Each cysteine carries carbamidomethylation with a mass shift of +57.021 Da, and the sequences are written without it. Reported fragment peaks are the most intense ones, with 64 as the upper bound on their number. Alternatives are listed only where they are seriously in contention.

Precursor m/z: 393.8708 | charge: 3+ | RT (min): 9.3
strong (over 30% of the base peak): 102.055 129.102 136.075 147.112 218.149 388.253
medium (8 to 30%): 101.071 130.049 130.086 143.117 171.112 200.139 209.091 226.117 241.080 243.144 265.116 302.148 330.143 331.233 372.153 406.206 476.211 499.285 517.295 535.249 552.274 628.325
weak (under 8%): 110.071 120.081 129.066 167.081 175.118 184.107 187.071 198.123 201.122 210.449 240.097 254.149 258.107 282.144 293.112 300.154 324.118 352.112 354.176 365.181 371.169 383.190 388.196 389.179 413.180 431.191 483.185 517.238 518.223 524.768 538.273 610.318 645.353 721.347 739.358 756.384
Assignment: NKYEQEGIAK - 99%
Precursor error: -2.2 ppm
Share of listed intensity explained: 76%
Order taken from the database: N1-K2
Interpreted peaks: y1 at 147.112, y2 at 218.149, y3 at 331.233, y4 at 388.253, y5 at 517.295, y6 at 645.353, b2 at 243.144, b3 at 406.206, b4 at 535.249, y1-H2O at 129.102, y1-NH3 at 130.086, y2-H2O at 200.139, y2-NH3 at 201.122, y5-H2O at 499.285, y6-NH3 at 628.325, y7-H2O at 756.384, y9-NH3 2+ at 524.768, b2-NH3 at 226.117, b3-NH3 at 389.179, b4-H2O at 517.238, b4-NH3 at 518.223, p-NH3 3+ at 388.196, internal GI-CO at 143.117, internal GI at 171.112, internal EG at 187.071, internal EQ-H2O at 240.097, internal EQ at 258.107, internal YE-CO at 265.116, internal EGI-H2O at 282.144, internal YE at 293.112, internal EGI at 300.154, immonium Q at 101.071, immonium E at 102.055, immonium Y at 136.075

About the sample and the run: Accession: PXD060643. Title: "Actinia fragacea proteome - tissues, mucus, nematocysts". The origin of the sample is Actinia fragacea. Sample details: extract: SDT buffer protein extract, trypsin digest. The peptides result from digestion with trypsin. These are HCD spectra acquired on Q Exactive HF.